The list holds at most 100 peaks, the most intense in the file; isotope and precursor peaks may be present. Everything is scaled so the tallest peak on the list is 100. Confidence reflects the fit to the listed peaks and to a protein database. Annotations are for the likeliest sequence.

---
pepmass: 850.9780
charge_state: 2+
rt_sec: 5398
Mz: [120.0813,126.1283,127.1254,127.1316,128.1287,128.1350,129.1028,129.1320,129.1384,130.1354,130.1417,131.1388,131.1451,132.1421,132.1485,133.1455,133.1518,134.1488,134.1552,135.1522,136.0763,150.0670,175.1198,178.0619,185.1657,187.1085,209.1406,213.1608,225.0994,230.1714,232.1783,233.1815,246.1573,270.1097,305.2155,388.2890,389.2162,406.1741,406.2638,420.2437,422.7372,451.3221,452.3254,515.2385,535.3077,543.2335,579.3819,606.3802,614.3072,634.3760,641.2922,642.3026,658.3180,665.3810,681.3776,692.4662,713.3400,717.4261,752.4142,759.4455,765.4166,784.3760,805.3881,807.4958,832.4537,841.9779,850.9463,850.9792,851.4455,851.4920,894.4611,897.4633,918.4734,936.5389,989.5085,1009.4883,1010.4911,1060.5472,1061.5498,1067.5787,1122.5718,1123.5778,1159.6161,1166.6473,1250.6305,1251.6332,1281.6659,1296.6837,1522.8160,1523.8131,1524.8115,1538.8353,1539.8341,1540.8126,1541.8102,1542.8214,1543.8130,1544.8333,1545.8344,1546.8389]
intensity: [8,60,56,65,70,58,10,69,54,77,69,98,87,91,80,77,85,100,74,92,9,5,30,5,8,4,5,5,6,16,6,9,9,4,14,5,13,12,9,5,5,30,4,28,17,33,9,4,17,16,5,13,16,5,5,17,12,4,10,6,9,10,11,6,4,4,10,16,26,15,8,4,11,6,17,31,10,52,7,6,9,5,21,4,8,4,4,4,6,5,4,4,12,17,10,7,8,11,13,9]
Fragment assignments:
y1 +K(tmtpro)	451.3221
y2 +Q	579.3819
y3 +L	692.4662
y4 +D	807.4958
y5 +E	936.5389
y6 +M	1067.5787
y7 +V	1166.6473
b1 +(tmtpro)-T	406.2638
b2 +E	535.3077
b3 +V	634.3760
b4 +M	765.4166
b5 +E	894.4611
b6 +D	1009.4883
b7 +L	1122.5718
b8 +Q	1250.6305
a3	606.3802
parent-18(2+)	841.9779
parent(2+)	850.9792
tag ion	305.2155
tag reporter	126.1283
tag reporter	127.1254
tag reporter	127.1316
tag reporter	128.1287
tag reporter	128.1350
tag reporter	129.1320
tag reporter	129.1384
tag reporter	130.1354
tag reporter	130.1417
tag reporter	131.1388
tag reporter	131.1451
tag reporter	132.1421
tag reporter	132.1485
tag reporter	133.1455
tag reporter	133.1518
tag reporter	134.1488
tag reporter	134.1552
tag reporter	135.1522
y1 iso1	452.3254
b6 iso1	1010.4911
b7 iso1	1123.5778
b8 iso1	1251.6332
Candidate peptides:
1. (tmtpro)-TEVMEDLQK(tmtpro) [99%]
PTMs: a TMTpro tag on the N-terminus and a TMTpro tag on K9 | Monoisotopic mass: 1699.9312 Da | Matched intensity: 72% | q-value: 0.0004 | Protein: Serine/threonine-protein kinase SIK3 (Sik3, Q6P4S6) | Organism: Mus musculus | Order not shown by the fragments: none

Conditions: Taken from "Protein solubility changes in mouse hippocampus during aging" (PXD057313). The sample material stems from Mus musculus. Sample details: run type: fraction series; material: hippocampus; fraction: 34. Enzyme: trypsin. The fragmentation method was HCD, and the measurements were made on Orbitrap Exploris 480.